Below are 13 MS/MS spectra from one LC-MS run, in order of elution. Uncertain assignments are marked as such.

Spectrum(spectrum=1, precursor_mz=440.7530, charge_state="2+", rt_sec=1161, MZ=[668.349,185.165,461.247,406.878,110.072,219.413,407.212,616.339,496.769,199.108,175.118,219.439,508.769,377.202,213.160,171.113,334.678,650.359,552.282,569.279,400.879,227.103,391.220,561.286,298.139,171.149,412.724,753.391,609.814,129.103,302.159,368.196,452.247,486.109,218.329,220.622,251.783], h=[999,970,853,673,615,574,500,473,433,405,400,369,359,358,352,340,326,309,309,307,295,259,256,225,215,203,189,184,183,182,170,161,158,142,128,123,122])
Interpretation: VIVEH(+57.02)AR (medium)
What each peak is: imm H (110.072) | y1 (175.118) | a2 (185.165) | b2 (213.160) | y5(2+) (334.678) | y6(2+) (391.220) | y4 (569.279) | y5 (668.349)

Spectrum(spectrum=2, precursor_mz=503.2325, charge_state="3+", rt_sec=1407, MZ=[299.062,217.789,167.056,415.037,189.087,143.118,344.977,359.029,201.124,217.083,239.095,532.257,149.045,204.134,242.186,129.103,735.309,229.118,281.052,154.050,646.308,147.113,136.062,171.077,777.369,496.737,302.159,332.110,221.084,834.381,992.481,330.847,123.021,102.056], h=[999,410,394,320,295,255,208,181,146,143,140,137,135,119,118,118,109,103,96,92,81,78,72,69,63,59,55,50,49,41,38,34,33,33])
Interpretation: SEDIASQSNKEN(+0.98)GK (medium) / SEDIASQSN(+0.98)KENGK (very low)
From protein: Zinc finger CCCH domain-containing protein 7A (ZC3H7A, Q8IWR0)
What each peak is under the best match: imm E (102.056) | y1-18 (129.103) | y1 (147.113) | a2 (189.087) | y2 (204.134) | b2 (217.083) | b3 (332.110) | y9(2+) (496.737) | y10(2+) (532.257) | y12(2+) (646.308) | y7 (777.369)

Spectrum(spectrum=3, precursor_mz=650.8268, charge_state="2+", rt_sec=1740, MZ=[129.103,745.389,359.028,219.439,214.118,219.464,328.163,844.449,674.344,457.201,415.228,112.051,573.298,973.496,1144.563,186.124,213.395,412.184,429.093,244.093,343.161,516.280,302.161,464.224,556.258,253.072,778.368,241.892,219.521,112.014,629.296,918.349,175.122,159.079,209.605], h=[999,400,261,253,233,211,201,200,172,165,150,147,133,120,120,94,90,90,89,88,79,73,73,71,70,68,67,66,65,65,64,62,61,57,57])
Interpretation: (+57.02)-VGNEVATGTGPNK (fairly high)
Share of listed intensity explained: 62% | From protein: Double-stranded RNA-binding protein Staufen homolog 2 (STAU2, Q9NUL3)
What each peak is: a1 (129.103) | a2 (186.124) | b2 (214.118) | internal NE (244.093) | b3 (328.163) | internal NEV (343.161) | y4 (415.228) | b4 (457.201) | y5 (516.280) | y6 (573.298) | y7 (674.344) | y8 (745.389) | y9 (844.449) | y10 (973.496) | y12 (1144.563)

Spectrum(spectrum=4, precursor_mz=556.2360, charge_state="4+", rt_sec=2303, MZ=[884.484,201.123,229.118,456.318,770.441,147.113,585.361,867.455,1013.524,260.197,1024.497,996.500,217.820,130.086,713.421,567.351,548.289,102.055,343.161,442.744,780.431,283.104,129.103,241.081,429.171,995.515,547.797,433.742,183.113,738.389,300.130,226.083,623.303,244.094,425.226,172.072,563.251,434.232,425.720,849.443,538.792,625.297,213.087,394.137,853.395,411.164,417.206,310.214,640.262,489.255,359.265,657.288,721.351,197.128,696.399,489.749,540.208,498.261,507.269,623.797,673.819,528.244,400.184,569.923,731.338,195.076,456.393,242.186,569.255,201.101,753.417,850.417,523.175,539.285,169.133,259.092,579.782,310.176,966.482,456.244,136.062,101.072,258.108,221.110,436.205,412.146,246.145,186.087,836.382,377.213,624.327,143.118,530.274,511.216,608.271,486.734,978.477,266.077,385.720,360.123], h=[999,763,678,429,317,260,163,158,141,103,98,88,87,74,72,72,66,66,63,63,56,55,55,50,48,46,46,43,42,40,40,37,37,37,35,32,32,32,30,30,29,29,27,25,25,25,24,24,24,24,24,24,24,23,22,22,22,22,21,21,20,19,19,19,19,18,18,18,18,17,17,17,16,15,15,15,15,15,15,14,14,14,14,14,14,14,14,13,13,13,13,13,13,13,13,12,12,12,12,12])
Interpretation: EEEEPM(+15.99)DTSSVTH(+57.02)TEHYK (very low) / EEEEPM(+15.99)DTSSVTHTEH(+57.02)YK (very low)
What each peak is under the best match: a1 (102.055) | y1-18 (129.103) | y1-17 (130.086) | y1 (147.113) | b2-18 (241.081) | b2 (259.092) | y2 (310.176) | y6(2+) (436.205) | y7(2+) (486.734) | y14(3+) (569.255) | y9(2+) (579.782) | y10(2+) (623.303) | y11(2+) (673.819) | y12(2+) (731.338) | y6-18 (853.395)

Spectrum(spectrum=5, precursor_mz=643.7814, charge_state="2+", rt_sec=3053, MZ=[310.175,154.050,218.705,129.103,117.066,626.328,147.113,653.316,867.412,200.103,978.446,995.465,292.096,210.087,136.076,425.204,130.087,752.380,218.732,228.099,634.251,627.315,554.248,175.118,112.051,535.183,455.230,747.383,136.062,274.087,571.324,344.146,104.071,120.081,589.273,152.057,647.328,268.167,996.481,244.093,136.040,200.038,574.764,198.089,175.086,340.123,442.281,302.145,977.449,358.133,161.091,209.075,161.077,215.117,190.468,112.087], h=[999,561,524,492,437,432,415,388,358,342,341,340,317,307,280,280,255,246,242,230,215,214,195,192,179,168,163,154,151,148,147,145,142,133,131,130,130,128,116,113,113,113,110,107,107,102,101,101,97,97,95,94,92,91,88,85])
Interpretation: (+57.02)-SM(+15.99)QDVVEDYK (fairly high)
Share of listed intensity explained: 51% | From protein: Keratin, type II cytoskeletal 1b (KRT77, Q7Z794)
What each peak is: a1 (117.066) | y1-18 (129.103) | y1-17 (130.087) | imm Y (136.076) | y1 (147.113) | b2-64 (228.099) | internal QD (244.093) | b2-18 (274.087) | b2 (292.096) | y2 (310.175) | internal VED (344.146) | y3 (425.204) | b4 (535.183) | y4 (554.248) | b5 (634.251) | y5 (653.316) | y6 (752.380) | y7 (867.412) | y8-17 (978.446) | y8 (995.465)

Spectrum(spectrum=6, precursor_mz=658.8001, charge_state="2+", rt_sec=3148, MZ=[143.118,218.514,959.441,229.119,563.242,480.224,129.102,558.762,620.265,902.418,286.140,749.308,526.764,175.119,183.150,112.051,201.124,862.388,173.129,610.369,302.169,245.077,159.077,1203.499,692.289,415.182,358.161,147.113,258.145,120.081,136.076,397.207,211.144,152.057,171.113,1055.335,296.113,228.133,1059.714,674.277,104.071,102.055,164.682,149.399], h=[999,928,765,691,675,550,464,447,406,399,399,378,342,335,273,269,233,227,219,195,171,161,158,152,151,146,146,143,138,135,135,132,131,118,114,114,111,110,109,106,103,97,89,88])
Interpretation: IDEPLEGSE(+57.02)DR (low) / IDEPLEGSED(+57.02)R (very low) / IDEPLE(+57.02)GSEDR (very low)
What each peak is under the best match: imm E (102.055) | y1 (175.119) | a2 (201.124) | b2 (229.119) | b3 (358.161) | internal PLEG (397.207) | y8(2+) (480.224) | y4 (563.242) | y5 (620.265) | y6 (749.308) | y7 (862.388) | y8 (959.441) | y10 (1203.499)

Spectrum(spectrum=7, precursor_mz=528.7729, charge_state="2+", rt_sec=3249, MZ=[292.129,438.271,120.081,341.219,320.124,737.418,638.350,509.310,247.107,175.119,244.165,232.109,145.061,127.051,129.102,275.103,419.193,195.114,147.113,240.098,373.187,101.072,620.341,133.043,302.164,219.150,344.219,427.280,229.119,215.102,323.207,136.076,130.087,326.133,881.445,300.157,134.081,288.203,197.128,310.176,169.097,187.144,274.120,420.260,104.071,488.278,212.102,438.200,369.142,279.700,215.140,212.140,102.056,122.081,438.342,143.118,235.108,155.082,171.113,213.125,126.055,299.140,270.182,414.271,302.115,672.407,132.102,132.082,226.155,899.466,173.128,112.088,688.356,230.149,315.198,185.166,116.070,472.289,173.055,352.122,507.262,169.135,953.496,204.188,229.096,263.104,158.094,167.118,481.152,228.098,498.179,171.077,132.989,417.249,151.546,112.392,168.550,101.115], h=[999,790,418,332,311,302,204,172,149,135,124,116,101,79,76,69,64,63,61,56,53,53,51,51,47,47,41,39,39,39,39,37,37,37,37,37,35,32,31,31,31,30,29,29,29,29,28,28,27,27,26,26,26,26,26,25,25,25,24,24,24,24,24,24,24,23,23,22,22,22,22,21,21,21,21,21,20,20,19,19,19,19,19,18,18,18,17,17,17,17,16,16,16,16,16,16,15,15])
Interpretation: (+57.02)-DFVEAPPPK (medium) / D(+57.02)FVEAPPPK (very low)
From protein: La-related protein 1 (LARP1, Q6PKG0)
What each peak is under the best match: imm E (102.056) | imm F (120.081) | y1-18 (129.102) | y1-17 (130.087) | a1 (145.061) | y1 (147.113) | internal PP-28 (167.118) | internal AP (169.097) | b1 (173.055) | internal PP (195.114) | y2-18 (226.155) | internal VE (229.119) | y2 (244.165) | a2 (292.129) | internal VEA (300.157) | b2-18 (302.115) | b2 (320.124) | y3-18 (323.207) | y3 (341.219) | b3 (419.193) | y4-18 (420.260) | y4 (438.271) | y5 (509.310) | y6-18 (620.341) | y6 (638.350) | y7 (737.418)

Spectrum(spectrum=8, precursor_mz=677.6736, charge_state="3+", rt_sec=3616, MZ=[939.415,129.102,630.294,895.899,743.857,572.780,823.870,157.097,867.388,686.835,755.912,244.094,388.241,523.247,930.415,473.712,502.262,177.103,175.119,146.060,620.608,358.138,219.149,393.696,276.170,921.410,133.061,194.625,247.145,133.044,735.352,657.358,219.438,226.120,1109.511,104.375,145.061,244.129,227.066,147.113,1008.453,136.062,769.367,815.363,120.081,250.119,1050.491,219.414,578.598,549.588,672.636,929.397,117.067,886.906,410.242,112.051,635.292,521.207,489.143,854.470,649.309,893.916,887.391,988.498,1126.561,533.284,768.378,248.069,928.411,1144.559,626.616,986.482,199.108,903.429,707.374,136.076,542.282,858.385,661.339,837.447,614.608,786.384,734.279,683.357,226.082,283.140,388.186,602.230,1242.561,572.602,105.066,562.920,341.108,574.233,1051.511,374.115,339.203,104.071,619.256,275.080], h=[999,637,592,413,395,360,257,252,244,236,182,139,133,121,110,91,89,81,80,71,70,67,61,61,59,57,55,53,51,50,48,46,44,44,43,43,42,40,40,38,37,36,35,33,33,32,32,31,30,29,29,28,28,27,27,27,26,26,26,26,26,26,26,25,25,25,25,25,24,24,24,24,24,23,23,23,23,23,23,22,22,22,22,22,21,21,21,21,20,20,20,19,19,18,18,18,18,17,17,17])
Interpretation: DQNYPGAIAIH(+57.02)HPNVAEK (very low) / DQNYPGAIAIHH(+57.02)PNVAEK (very low)
What each peak is under the best match: y1-18 (129.102) | imm Y (136.076) | y1 (147.113) | b2-18 (226.082) | b2-17 (227.066) | b2 (244.094) | b3-17 (341.108) | b3 (358.138) | y6 (657.358) | y14(2+) (755.912) | y15(2+) (837.447) | y8 (988.498)

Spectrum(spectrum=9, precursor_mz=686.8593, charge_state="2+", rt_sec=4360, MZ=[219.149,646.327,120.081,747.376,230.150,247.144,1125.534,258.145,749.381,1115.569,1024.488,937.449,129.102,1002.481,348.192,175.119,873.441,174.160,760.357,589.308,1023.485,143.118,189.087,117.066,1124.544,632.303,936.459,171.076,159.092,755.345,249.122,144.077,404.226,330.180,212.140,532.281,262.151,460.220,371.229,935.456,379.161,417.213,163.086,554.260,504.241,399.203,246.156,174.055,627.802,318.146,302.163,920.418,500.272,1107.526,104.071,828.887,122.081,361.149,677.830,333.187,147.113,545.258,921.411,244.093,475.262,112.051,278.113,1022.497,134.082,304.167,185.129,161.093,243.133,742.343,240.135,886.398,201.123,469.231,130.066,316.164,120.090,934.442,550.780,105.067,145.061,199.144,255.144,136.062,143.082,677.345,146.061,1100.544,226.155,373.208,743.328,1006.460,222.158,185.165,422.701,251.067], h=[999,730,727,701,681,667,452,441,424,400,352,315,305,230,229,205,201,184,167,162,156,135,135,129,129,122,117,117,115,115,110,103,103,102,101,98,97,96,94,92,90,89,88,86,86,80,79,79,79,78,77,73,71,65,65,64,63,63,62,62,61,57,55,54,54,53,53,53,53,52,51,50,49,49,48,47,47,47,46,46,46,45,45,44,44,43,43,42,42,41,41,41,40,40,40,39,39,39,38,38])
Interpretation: (+57.02)-SLLEIQQEEAR (medium)
What each peak is: a1 (117.066) | b1 (145.061) | y1 (175.119) | a2 (230.150) | b2-18 (240.135) | y2 (246.156) | b2 (258.145) | b3 (371.229) | b4 (500.272) | y4 (504.241) | y5 (632.303) | y6-18 (742.343) | y6-17 (743.328) | y6 (760.357) | y7 (873.441) | y8 (1002.481) | y9 (1115.569)

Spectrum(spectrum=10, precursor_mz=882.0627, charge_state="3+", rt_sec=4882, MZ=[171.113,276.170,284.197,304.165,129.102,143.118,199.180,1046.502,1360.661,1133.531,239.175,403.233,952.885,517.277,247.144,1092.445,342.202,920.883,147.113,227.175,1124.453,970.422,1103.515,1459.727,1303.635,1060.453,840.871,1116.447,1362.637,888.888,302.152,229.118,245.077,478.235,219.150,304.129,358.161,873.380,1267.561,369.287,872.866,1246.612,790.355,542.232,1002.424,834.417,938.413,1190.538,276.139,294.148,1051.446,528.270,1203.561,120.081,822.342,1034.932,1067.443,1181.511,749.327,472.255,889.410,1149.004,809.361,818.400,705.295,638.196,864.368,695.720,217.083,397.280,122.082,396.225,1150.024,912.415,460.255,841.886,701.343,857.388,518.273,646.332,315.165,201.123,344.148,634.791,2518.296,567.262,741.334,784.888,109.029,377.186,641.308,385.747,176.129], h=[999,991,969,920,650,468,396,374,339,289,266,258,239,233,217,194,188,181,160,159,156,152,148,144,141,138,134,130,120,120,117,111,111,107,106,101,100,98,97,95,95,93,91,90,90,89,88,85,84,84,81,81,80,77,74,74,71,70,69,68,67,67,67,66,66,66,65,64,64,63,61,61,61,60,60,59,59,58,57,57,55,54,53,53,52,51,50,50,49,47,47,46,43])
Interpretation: AVLIDEVC(+57.02)TM(+15.99)NDGPHSALYTM(+31.99)MK (low) / AVLIDEVC(+57.02)TM(+15.99)NDGPHSALYTMM(+31.99)K (low)
From protein: Pumilio homolog 1 (PUM1, Q14671)
What each peak is under the best match: y1-18 (129.102) | a2 (143.118) | y1 (147.113) | b2 (171.113) | b3 (284.197) | internal LID (342.202) | y5-18(2+) (344.148) | internal IDE (358.161) | a4 (369.287) | b4 (397.280) | y4 (542.232) | y5 (705.295) | y14(2+) (822.342) | y15-64(2+) (840.871) | y15(2+) (872.866) | y7 (889.410) | y16-64(2+) (920.883) | y16(2+) (952.885) | y17-64(2+) (970.422) | y17(2+) (1002.424) | y19(2+) (1124.453)

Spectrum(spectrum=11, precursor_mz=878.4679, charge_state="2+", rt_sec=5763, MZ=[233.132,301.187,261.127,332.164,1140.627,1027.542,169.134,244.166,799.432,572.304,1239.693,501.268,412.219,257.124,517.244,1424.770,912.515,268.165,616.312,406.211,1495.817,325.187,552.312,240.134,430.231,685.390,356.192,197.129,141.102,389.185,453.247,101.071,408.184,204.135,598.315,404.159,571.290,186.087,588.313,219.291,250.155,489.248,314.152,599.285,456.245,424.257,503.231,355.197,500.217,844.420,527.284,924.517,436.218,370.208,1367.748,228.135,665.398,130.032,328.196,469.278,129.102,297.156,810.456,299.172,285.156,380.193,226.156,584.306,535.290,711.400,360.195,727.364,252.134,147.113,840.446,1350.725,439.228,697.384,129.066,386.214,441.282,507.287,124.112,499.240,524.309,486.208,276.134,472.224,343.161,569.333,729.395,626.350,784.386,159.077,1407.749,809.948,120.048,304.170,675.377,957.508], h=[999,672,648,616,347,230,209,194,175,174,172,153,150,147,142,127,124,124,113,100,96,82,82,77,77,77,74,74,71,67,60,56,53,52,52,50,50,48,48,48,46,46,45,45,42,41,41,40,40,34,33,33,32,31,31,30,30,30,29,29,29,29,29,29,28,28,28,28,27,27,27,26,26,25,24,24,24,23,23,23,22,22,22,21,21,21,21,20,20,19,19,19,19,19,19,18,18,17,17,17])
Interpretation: M(+15.99)IAGQVLDINLAAE(+57.02)PK (medium)
What each peak is: imm Q (101.071) | a1 (120.048) | internal AG (129.066) | y1-18 (129.102) | y1 (147.113) | internal GQ (186.087) | b2-64 (197.129) | y2-18 (226.156) | internal QV (228.135) | a2 (233.132) | y2 (244.166) | internal AGQ (257.124) | b2 (261.127) | b3-64 (268.165) | internal GQV (285.156) | internal NLA (299.172) | a3 (304.170) | b3-18 (314.152) | b4-64 (325.187) | b3 (332.164) | internal DIN (343.161) | internal AGQV (356.192) | internal IAGQ (370.208) | b4 (389.185) | y3-18 (412.219) | y3 (430.231) | b5-64 (453.247) | internal QVLD (456.245) | a5 (489.248) | b5-17 (500.217) | y4 (501.268) | b5 (517.244) | b6-64 (552.312) | y5 (572.304) | a6 (588.313) | b6-17 (599.285) | b6 (616.312) | b7-64 (665.398) | y12-18(2+) (675.377) | y6 (685.390) | b7 (729.395) | y7 (799.432) | b8 (844.420) | y8 (912.515) | b9 (957.508) | y9 (1027.542) | y10 (1140.627) | y11 (1239.693) | y12-17 (1350.725) | y12 (1367.748) | y13-17 (1407.749) | y13 (1424.770) | y14 (1495.817)

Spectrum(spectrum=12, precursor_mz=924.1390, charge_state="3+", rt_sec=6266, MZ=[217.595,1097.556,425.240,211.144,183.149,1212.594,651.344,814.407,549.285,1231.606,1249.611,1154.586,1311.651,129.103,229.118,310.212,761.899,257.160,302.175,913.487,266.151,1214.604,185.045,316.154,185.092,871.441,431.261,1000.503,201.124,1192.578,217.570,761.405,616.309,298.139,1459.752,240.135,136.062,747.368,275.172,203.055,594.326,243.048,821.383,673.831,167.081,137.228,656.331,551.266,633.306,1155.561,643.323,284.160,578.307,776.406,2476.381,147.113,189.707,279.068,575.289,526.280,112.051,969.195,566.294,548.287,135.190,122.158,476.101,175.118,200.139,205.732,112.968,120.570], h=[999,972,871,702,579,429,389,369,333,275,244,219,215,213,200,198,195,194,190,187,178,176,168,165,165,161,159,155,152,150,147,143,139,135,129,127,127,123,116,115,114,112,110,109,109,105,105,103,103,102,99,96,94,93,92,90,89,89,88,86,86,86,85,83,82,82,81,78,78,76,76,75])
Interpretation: IDSIPH(+57.02)LNNSTPLVDPSVYGYGVQK (medium)
What each peak is: y1-18 (129.103) | y1 (147.113) | a2 (201.124) | b2 (229.118) | y2-18 (257.160) | internal PSV-18 (266.151) | y2 (275.172) | internal PSV (284.160) | b3-18 (298.139) | internal PLV (310.212) | b3 (316.154) | internal PLVD (425.240) | y4 (431.261) | b5 (526.280) | y10(2+) (549.285) | y5 (594.326) | b11-18(2+) (616.309) | internal PH(+57.02)LNN (633.306) | y6 (651.344) | y12(2+) (656.331) | b12(2+) (673.831) | y14(2+) (761.405) | y7 (814.407) | y8 (913.487) | y9 (1000.503) | y10 (1097.556) | y11 (1212.594) | b11-18 (1231.606) | b11 (1249.611) | y12 (1311.651) | b13 (1459.752)

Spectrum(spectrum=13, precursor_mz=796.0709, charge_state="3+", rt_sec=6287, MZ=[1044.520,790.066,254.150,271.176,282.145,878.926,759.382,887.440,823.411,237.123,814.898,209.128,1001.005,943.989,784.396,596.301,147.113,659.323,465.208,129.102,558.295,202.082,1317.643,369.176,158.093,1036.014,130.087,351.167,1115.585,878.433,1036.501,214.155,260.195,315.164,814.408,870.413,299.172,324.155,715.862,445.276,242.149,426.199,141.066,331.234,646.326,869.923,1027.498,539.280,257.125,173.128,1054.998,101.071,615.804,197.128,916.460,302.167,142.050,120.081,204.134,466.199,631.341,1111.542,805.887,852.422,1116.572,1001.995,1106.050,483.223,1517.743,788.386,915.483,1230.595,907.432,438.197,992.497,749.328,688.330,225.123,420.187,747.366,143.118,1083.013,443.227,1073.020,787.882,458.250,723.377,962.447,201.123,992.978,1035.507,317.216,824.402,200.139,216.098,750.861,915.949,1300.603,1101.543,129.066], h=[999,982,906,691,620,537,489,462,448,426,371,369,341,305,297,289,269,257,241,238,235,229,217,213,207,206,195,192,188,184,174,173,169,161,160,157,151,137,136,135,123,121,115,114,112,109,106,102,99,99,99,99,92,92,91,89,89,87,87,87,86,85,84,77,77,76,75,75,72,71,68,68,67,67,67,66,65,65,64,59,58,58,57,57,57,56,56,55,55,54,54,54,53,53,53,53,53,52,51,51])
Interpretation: unidentified

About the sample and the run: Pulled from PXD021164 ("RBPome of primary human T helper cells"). The sample derives from Homo sapiens. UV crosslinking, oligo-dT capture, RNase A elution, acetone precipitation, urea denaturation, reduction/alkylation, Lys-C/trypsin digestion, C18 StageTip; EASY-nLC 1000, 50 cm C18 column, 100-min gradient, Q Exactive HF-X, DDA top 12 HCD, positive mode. The sample: material: induced regulatory CD4+ T cells; treatment: UV crosslinking; extract: oligo-dT RNA interactome capture eluate, RNase treated. Protease for the digest: trypsin. Which fragmentation method? HCD.